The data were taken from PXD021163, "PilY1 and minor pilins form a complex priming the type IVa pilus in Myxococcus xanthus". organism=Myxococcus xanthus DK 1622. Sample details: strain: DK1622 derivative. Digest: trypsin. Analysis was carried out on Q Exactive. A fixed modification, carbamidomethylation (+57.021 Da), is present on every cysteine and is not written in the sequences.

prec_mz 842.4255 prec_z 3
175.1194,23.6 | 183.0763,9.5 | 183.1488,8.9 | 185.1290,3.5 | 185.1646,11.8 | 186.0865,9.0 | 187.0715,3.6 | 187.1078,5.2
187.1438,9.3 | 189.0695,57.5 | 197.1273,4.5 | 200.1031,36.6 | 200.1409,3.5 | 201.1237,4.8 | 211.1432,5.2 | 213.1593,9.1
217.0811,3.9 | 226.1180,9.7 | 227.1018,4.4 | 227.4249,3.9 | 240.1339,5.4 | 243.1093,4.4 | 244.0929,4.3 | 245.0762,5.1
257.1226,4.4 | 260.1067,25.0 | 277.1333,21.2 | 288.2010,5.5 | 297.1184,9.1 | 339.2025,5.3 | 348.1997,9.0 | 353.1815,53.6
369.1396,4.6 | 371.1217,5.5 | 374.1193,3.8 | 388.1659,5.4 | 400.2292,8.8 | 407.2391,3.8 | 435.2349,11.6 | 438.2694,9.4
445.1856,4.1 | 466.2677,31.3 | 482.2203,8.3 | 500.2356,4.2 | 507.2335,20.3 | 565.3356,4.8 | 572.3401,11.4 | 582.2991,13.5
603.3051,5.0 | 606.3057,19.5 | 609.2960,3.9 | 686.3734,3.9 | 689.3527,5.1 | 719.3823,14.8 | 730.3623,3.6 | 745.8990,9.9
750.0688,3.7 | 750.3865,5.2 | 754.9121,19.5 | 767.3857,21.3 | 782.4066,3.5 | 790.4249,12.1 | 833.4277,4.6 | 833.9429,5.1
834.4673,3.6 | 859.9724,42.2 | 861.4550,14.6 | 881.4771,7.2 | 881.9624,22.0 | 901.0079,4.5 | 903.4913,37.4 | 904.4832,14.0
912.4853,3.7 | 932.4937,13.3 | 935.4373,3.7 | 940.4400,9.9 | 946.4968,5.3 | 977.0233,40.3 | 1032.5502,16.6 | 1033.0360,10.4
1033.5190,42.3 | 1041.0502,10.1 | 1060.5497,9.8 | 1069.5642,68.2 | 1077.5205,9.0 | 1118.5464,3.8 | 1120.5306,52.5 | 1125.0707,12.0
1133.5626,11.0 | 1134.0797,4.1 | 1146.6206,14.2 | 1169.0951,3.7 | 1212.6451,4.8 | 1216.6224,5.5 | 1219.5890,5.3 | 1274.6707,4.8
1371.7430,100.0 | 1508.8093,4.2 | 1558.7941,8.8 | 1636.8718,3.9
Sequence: GMAQGQFSPLHPQITAAAIVGMGSR
Estimated confidence: 0.90
Next best: n/a
Modifications: none; Calculated monoisotopic mass: 2524.2679 Da; Precursor error: -5.2 ppm; Bonds covered: 18 of 24; Protein's organism: Myxococcus xanthus; Residues the ladder does not order: G1-M2, P9-L10, I14-T15, G21-S24
Peak annotations: 175.12 is y_1; 507.23 is y_5; 606.31 is y_6; 719.38 is y_7; 790.42 is y_8; 861.46 is y_9; 932.49 is y_10; 1146.62 is y_12; 1274.67 is y_13; 1371.74 is y_14; 686.37 is y_14++; 1508.81 is y_15; 754.91 is y_15++; 859.97 is y_17++; 903.49 is y_18++; 977.02 is y_19++; 1041.05 is y_20++; 1069.56 is y_21++; 1169.10 is y_23++; 189.07 is b_2; 260.11 is b_3; 388.17 is b_4; 445.19 is b_5; 745.90 is y_15-H2O++; 1032.55 is y_20-NH3++; 1060.55 is y_21-H2O++; 1125.07 is y_22-NH3++; 183.15 is internal-PL-CO; 185.13 is internal-AI; 185.16 is internal-IV-CO; 186.09 is internal-QG; 200.10 is internal-AQ; 211.14 is internal-PL; 213.16 is internal-IV; 226.12 is internal-PQ; 257.12 is internal-AQG; 339.20 is internal-PQI; 435.23 is internal-SPLH